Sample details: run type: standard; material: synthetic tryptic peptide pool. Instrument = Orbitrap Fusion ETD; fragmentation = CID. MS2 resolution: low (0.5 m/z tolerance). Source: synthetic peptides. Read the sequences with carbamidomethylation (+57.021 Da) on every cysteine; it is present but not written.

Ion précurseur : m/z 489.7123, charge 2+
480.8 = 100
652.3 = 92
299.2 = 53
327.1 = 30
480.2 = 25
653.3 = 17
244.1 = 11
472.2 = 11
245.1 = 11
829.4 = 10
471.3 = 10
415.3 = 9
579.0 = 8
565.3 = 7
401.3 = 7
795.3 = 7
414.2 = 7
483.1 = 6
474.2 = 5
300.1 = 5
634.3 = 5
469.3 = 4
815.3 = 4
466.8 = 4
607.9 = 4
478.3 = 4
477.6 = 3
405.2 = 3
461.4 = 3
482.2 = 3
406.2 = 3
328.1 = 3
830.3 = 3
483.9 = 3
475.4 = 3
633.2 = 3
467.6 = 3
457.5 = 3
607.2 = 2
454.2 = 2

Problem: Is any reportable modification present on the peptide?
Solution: No, there is none to report.

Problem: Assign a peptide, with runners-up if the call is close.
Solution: YYSCRVM (0.99)

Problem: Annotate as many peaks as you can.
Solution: 299.2 is a2; 327.1 is b2; 405.2 is y3; 414.2 is b3; 415.3 is b6^2+; 480.8 is p-H2O^2+; 565.3 is y4; 634.3 is y5-H2O; 652.3 is y5; 653.3 is y5 isotope; 815.3 is y6; 829.4 is b6; 830.3 is b6 isotope

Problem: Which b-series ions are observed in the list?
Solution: b2, b3 and b6.

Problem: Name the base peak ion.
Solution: m/z 480.8 corresponds to p-H2O^2+, i.e. the whole peptide after loss of water.